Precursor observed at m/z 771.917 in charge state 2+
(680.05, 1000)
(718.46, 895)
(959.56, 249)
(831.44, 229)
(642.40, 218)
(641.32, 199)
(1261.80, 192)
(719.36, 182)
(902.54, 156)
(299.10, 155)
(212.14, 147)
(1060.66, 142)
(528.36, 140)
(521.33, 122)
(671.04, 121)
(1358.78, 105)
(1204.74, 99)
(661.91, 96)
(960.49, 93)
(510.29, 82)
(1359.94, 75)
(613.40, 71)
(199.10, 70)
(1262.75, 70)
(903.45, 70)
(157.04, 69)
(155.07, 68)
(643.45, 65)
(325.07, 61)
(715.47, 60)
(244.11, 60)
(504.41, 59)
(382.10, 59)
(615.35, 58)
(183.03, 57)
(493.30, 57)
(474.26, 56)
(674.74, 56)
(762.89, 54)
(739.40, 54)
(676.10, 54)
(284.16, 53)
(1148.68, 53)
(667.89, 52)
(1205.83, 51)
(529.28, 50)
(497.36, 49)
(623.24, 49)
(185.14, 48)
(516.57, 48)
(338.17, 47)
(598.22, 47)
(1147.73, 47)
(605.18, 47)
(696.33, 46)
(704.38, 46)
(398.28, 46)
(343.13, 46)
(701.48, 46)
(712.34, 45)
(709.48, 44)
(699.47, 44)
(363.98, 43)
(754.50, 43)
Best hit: LAPGGSTGAIPFRIEG
Assignment confidence: 99%
Chemical formula: C69H111N19O21; Matched intensity: 60%; Bonds covered: 11 of 15; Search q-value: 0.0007; Protein: cellulase (Ccel_1648, B8I2K6); Protein positions: 826-841
Interpreted peaks: 185.14 (b2) | 474.26 (y4) | 641.32 (b8) | 671.04 (y14-H2O^2) | 680.05 (y14^2) | 701.48 (y6-NH3) | 712.34 (b9) | 715.47 (y15^2) | 718.46 (y6) | 719.36 (y6 13C) | 831.44 (y7) | 902.54 (y8) | 903.45 (y8 13C) | 959.56 (y9) | 960.49 (y9 13C) | 1060.66 (y10) | 1147.73 (y11) | 1204.74 (y12) | 1205.83 (y12 13C) | 1261.80 (y13) | 1262.75 (y13 13C) | 1358.78 (y14) | 1359.94 (y14 13C)

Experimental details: Conditions of this sample: organism: Ruminiclostridium cellulolyticum + Desulfovibrio vulgaris + Methanospirillum hungatei + Methanosaeta concilii; strain: H10 + Hildenborough + JF-1 + GP6; material: cells (quad-culture cell pellet); medium: modified VM medium with 10 g/L cellulose. Digestion was done with trypsin. Fragmentation was carried out by HCD, with LTQ Orbitrap Elite as the instrument. MS2 resolution: low (0.5 m/z tolerance).